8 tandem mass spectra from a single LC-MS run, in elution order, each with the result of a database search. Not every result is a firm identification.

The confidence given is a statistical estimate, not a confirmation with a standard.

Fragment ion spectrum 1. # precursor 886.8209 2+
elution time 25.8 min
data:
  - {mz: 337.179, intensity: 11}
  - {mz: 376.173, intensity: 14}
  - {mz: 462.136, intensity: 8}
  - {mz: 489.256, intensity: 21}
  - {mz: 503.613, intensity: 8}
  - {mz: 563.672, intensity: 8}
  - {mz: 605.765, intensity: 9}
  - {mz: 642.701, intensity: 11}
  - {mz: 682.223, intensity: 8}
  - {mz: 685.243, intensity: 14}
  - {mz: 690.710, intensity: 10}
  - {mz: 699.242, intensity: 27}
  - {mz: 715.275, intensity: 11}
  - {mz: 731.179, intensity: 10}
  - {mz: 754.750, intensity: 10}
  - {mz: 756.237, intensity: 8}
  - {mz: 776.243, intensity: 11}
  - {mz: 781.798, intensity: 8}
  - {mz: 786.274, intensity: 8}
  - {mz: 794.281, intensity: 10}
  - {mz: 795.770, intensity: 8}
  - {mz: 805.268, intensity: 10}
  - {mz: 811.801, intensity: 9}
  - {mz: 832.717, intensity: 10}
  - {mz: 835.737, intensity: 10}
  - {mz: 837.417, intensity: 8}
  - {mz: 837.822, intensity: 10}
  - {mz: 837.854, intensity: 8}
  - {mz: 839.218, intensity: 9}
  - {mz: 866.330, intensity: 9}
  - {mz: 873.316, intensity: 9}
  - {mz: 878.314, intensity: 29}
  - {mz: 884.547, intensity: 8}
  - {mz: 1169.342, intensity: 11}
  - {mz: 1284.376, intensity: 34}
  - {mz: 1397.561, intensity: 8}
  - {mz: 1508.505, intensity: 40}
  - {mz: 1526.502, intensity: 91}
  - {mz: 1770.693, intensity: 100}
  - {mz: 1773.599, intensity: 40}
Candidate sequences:
  NSATC[Carbamidomethyl]HS[Phospho]EDSDLEID, probability 0.55
  NSAT[Phospho]C[Carbamidomethyl]HSEDSDLEID, probability 0.20
  NS[Phospho]ATC[Carbamidomethyl]HSEDSDLEID, probability 0.10
Taxon: Homo sapiens
Neutral mass: 1771.627 Da
Peak assignments (first sequence):
- y3, 376.173
- y4, 489.256
- b11^2+, 642.701
- b12^2+, 699.242
- b13-H2O^2+, 754.750
- y13^2+, 786.274
- b14-NH3^2+, 811.801
- precursor-H3PO4^2+, 837.822
- precursor-NH3^2+, 878.314
- b10, 1169.342
- b11, 1284.376
- b13-H2O, 1508.505
- b13, 1526.502

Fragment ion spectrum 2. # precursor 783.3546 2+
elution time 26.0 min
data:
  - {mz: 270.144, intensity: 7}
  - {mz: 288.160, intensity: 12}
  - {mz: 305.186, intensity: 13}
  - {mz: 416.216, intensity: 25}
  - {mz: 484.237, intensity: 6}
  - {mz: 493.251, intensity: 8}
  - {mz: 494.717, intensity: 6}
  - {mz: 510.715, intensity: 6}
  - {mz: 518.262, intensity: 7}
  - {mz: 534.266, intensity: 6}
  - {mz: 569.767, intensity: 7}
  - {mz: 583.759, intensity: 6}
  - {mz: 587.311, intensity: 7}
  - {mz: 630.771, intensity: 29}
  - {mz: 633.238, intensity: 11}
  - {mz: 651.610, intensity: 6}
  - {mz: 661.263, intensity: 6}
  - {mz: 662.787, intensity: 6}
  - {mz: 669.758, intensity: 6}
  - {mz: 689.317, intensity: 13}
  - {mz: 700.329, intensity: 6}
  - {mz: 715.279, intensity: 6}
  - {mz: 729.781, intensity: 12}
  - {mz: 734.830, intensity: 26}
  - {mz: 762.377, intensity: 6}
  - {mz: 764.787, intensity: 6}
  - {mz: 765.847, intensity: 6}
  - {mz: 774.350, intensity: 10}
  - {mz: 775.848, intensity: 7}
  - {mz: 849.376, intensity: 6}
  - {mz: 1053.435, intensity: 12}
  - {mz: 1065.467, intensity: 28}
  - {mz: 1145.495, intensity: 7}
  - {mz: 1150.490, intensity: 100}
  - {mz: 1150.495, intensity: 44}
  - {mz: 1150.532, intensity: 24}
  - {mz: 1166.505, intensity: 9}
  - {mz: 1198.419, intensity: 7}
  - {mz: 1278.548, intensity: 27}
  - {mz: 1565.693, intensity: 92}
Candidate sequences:
  TSVQPTFTASQY[Phospho]R, probability 0.85
Mass error: +1.5 ppm
Bond coverage: 5 of 12
Taxon: Homo sapiens
Neutral mass: 1564.695 Da
Residues the ladder does not order: T1-S2, T6-A9, S10-R13
Peak assignments:
- b3-H2O, 270.144
- b3, 288.160
- b4, 416.216
- int. PTFTA, 518.262
- y10-H2O^2+, 630.771
- y4, 633.238
- y11^2+, 689.317
- precursor-H2O^2+, 774.350
- y8, 1053.435
- y9, 1150.495
- y10, 1278.548
- precursor, 1565.693

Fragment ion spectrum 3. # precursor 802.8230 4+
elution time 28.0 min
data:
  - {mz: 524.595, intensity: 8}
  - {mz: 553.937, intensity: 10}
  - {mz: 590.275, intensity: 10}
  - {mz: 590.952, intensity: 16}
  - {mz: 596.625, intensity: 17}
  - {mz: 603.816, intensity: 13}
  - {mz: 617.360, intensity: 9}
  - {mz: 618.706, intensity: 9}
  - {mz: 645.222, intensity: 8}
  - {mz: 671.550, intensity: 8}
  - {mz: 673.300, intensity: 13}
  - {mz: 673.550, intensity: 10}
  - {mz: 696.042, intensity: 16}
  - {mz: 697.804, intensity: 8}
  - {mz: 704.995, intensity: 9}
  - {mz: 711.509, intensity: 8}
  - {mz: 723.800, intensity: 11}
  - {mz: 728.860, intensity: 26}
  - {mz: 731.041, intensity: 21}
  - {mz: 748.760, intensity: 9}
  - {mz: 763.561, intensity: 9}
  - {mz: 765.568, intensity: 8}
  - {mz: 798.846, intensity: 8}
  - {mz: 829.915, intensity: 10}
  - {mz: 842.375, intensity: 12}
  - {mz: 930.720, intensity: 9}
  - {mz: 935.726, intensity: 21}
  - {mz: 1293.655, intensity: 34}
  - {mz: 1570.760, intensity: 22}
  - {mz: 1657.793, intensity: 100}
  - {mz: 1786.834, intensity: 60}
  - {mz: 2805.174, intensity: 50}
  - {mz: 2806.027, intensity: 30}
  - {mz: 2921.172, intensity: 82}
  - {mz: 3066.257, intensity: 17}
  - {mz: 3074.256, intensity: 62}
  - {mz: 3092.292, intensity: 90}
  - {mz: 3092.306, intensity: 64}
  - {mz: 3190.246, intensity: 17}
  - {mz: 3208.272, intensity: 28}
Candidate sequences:
  GTEPS[Phospho]TDGETS[Phospho]EAESNYSVSEHHDTILR, probability 0.25
  GTEPS[Phospho]TDGET[Phospho]SEAESNYSVSEHHDTILR, probability 0.10
  GT[Phospho]EPSTDGETS[Phospho]EAESNYSVSEHHDTILR, probability 0.10
  GTEPST[Phospho]DGETS[Phospho]EAESNYSVSEHHDTILR, probability 0.10
Neutral mass: 3207.263 Da
Peak assignments (first sequence):
- y10^2+, 603.816
- y5, 617.360
- y12^2+, 728.860
- y25^4+, 731.041
- y11, 1293.655
- y13, 1570.760
- y14, 1657.793
- y15, 1786.834
- y25, 2921.172
- precursor, 3208.272

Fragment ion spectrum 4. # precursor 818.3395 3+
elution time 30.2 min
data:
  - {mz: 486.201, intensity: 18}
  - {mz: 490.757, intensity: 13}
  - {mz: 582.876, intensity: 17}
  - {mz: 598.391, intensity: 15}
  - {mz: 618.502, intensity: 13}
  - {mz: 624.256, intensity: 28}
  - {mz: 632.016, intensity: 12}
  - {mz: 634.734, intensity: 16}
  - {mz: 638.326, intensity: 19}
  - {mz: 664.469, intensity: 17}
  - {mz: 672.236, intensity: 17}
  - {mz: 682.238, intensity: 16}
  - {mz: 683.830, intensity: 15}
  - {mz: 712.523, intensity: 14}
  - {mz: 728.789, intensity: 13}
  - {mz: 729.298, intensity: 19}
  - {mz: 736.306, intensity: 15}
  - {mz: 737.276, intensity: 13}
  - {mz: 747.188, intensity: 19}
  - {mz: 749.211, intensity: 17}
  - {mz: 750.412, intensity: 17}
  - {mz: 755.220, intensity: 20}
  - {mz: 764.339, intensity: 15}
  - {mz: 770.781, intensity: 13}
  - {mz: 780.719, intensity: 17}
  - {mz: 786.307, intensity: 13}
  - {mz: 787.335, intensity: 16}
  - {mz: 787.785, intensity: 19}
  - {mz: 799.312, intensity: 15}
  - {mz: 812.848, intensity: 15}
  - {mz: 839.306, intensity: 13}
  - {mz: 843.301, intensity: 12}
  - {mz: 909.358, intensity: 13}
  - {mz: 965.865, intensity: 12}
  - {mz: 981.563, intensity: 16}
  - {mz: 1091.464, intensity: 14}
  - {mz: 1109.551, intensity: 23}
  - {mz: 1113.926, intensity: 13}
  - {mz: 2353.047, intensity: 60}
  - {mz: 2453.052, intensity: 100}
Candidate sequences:
  KVS[Phospho]PESS[Phospho]PDQEETEINFTQK, probability 0.55
  KVSPES[Phospho]S[Phospho]PDQEETEINFTQK, probability 0.20
  KVS[Phospho]PES[Phospho]SPDQEETEINFTQK, probability 0.15
Taxon: Homo sapiens
Neutral mass: 2451.997 Da
Peak assignments (first sequence):
- y8^2+, 490.757
- y11^2+, 683.830
- b12^2+, 737.276
- y6, 750.412
- b13^2+, 787.785
- b14-H2O^2+, 843.301
- b16^2+, 965.865
- y9, 1109.551

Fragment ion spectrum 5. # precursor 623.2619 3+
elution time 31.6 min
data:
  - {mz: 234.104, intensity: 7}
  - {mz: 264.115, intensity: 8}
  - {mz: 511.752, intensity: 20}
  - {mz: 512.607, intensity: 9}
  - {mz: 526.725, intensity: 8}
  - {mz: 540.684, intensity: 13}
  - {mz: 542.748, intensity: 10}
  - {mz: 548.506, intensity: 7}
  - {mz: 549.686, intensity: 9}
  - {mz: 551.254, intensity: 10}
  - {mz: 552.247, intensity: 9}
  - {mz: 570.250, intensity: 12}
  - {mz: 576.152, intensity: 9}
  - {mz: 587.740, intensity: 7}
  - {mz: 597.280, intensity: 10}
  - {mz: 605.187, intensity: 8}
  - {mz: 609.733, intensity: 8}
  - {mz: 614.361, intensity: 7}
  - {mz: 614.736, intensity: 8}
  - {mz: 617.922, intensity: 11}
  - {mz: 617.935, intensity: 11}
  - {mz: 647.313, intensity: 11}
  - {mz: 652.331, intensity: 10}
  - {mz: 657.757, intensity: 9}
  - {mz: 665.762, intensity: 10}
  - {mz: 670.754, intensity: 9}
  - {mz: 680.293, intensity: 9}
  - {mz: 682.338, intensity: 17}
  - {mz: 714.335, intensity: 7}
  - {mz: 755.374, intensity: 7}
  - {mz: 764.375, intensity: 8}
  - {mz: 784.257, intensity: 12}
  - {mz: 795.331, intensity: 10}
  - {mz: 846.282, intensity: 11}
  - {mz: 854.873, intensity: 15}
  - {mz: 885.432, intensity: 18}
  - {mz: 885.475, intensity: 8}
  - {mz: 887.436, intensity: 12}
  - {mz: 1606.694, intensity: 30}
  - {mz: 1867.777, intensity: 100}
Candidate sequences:
  C[Carbamidomethyl]TY[Phospho]AVGNHDFIEAYK, probability 0.95
Mass error: -0.5 ppm
Bond coverage: 7 of 14
Taxon: Homo sapiens
Neutral mass: 1866.764 Da
Residues the ladder does not order: C1-T2, G6-N7, F10-K15
Peak assignments:
- y8^2+, 511.752
- b9-H2O^2+, 540.684
- b9^2+, 549.686
- b4, 576.152
- y10^2+, 597.280
- b11-H2O^2+, 670.754
- y12^2+, 682.338
- y13-NH3^2+, 795.331
- b7, 846.282
- y7, 885.432
- y13, 1606.694
- precursor, 1867.777

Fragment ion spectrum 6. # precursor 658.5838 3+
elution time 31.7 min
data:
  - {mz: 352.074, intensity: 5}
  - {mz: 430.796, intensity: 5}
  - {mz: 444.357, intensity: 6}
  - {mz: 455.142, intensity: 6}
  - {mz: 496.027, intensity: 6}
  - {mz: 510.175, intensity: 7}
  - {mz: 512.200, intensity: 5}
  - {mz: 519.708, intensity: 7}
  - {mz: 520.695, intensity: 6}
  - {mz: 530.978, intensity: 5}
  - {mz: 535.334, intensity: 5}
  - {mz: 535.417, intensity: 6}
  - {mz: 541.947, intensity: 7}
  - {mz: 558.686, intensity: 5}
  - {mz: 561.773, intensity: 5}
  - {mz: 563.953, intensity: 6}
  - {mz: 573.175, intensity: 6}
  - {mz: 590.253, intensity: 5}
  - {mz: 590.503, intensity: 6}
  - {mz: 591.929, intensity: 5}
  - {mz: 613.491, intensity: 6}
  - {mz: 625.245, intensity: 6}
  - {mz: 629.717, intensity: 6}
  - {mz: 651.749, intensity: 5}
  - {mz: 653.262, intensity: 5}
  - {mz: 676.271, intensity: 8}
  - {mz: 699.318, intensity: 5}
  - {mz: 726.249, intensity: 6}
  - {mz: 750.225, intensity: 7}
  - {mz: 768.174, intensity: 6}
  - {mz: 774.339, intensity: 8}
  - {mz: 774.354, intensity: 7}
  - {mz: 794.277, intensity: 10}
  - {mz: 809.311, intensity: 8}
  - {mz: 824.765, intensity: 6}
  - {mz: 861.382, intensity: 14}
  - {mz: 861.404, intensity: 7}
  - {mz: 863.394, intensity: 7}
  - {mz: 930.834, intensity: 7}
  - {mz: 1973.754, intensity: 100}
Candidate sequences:
  LY[Phospho]C[Carbamidomethyl]HAPC[Carbamidomethyl]MSGY[Phospho]LVDK, probability 0.90
Mass error: -1.4 ppm
Bond coverage: 5 of 14
Taxon: Homo sapiens
Neutral mass: 1972.730 Da
Residues the ladder does not order: C3-A5, P6-M8, G10-K15
Peak assignments:
- y10^2+, 625.245
- y5-H2O, 699.318
- y6, 774.339
- y13^2+, 809.311
- y7, 861.382
- y14^2+, 930.834

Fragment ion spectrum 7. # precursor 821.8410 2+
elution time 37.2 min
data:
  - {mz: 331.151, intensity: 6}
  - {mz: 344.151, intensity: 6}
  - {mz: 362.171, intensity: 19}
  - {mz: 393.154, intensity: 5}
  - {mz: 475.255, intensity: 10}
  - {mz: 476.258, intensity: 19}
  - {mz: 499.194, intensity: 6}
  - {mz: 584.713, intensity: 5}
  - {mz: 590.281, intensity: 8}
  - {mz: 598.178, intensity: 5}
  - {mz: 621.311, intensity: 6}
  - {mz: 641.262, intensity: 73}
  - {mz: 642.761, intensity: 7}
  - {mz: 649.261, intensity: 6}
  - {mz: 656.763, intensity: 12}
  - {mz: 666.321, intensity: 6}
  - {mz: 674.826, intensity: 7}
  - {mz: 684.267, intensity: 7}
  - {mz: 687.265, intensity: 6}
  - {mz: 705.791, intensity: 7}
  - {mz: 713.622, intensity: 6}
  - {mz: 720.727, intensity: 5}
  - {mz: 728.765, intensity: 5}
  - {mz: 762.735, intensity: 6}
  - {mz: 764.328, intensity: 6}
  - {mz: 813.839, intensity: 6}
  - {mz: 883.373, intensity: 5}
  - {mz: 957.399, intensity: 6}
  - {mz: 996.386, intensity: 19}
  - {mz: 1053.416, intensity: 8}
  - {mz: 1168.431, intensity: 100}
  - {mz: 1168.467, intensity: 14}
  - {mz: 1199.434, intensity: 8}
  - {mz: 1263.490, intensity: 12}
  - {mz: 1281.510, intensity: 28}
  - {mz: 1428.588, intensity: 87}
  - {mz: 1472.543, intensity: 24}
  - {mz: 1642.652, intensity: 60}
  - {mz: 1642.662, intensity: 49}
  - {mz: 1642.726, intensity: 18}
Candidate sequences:
  GLC[Carbamidomethyl]LY[Phospho]YEDC[Carbamidomethyl]IEK, probability 0.85
  GLC[Carbamidomethyl]LYY[Phospho]EDC[Carbamidomethyl]IEK, probability 0.05
Mass error: +13.3 ppm
Bond coverage: 4 of 11
Taxon: Homo sapiens
Neutral mass: 1641.667 Da
Residues the ladder does not order: G1-L2, Y6-K12
Peak assignments (first sequence):
- y9^2+, 656.763
- b5, 687.265
- y8, 1199.434
- y10, 1472.543
- precursor, 1642.652

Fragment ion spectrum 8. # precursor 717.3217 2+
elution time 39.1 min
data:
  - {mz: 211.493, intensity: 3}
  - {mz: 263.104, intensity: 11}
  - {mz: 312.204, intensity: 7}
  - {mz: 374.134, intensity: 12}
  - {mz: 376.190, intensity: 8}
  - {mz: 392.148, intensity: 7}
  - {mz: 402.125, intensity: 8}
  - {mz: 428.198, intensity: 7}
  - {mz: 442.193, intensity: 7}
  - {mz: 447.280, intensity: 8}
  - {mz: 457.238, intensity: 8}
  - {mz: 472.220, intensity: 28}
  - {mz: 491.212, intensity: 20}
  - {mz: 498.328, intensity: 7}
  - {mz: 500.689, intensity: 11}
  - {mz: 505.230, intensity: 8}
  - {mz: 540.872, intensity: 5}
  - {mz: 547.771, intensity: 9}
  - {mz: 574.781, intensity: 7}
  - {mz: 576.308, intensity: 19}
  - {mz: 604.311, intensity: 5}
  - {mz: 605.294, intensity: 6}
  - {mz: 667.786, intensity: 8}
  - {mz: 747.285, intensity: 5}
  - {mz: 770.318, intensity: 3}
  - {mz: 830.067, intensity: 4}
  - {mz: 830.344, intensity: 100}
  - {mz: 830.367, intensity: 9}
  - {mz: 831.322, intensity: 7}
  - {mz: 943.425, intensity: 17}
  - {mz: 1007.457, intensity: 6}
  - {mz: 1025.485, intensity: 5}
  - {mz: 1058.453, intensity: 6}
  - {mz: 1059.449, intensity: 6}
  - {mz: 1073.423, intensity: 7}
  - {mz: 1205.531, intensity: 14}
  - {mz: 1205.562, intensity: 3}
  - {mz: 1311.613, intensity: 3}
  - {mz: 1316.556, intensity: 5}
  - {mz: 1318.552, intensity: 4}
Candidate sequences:
  VEFDLPEY[Phospho]SVR, probability 0.99
Mass error: +0.9 ppm
Bond coverage: 6 of 10
Taxon: Homo sapiens
Neutral mass: 1432.629 Da
Residues the ladder does not order: P6-Y8, S9-R11
Peak assignments:
- int. FD, 263.104
- int. EFD-H2O, 374.134
- b3, 376.190
- int. EFD, 392.148
- y7^2+, 472.220
- b4, 491.212
- int. EFDL, 505.230
- y10^2+, 667.786
- y6, 830.344
- y7, 943.425
- y8, 1058.453
- y8 13C, 1059.449
- b8, 1073.423
- y9, 1205.531
- y10-H2O, 1316.556

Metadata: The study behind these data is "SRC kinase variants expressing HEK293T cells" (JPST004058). Organism of origin: Homo sapiens. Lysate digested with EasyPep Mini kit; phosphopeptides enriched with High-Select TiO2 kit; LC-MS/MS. Conditions of this sample: strain: HEK293T; material: cell lysate; extract: TiO2 phosphopeptide enrichment. Protease: trypsin.